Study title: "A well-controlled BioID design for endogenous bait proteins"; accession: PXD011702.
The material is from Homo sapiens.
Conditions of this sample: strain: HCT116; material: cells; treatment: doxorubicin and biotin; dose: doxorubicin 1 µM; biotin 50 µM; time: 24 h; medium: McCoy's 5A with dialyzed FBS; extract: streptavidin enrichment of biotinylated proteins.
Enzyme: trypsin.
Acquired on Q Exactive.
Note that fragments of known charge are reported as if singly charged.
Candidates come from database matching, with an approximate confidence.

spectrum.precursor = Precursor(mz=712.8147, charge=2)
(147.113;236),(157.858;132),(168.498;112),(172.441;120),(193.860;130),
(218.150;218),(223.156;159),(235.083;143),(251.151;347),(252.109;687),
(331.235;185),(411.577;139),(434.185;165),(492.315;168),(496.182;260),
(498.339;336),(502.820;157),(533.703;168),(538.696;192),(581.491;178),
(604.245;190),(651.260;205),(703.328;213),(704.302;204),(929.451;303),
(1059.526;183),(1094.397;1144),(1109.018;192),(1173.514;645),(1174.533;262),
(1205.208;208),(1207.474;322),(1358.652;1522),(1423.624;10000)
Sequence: HNEDHMNSELAK
Posterior probability: 90%
Explained intensity: 24%
Bonds covered: 5 of 11
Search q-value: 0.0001
Protein: Activating signal cointegrator 1 complex subunit 3 (ASCC3, Q8N3C0)
Protein's organism: Homo sapiens
Fragment assignments:
1094.397 → b9
252.109 → b2
1173.514 → y10
1207.474 → b10
929.451 → y8
496.182 → b4
147.113 → y1
218.150 → y2
704.302 → precursor-NH3^2
538.696 → b9-H2O^2
604.245 → b10^2
331.235 → y3
235.083 → b2-NH3